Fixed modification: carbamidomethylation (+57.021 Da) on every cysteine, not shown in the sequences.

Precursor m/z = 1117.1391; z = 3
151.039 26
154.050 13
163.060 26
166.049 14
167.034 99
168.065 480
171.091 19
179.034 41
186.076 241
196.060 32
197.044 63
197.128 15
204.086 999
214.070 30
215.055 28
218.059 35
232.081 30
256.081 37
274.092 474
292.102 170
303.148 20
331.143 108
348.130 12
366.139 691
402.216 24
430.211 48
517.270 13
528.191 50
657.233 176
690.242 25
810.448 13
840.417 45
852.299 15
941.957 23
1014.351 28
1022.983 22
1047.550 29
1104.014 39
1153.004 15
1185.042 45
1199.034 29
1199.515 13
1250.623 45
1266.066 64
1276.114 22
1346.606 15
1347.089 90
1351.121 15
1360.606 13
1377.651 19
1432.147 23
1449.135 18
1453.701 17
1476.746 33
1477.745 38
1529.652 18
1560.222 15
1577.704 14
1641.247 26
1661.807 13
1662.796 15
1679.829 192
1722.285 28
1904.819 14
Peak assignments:
ion	m/z
oxonium HexNAc-2H2O	168.065
oxonium HexNAc-H2O	186.076
int(VP)	197.128
oxonium HexNAc	204.086
b2+	218.059
oxonium NeuAc-H2O	274.092
oxonium NeuAc	292.102
a3+	303.148
b3+	331.143
oxonium HexHexNAc	366.139
a4+	402.216
b4+	430.211
oxonium Hex2HexNAc	528.191
oxonium HexHexNAcNeuAc	657.233
b8+	810.448
Y1++	840.417
Y2++	941.957
Y3++	1022.983
y9+	1047.550
Y4++	1104.014
Y5++	1185.042
Y0+	1476.746
Y0+ iso1	1477.745
Y1+	1679.829
Proposed peptide: CGLVPVLAENYN(HexNAc3Hex6NeuAc1)K [probable, 90%]
Chemical formula: C136H221N21O73S
Calculated mass: 3348.3947 Da
Cleavages seen: 4 of 12
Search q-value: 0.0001

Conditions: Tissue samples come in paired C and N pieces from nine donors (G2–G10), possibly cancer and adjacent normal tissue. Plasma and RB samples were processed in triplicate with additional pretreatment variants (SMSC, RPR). The sample: material: plasma. Proteolysis: trypsin. Fragmentation technique: HCD.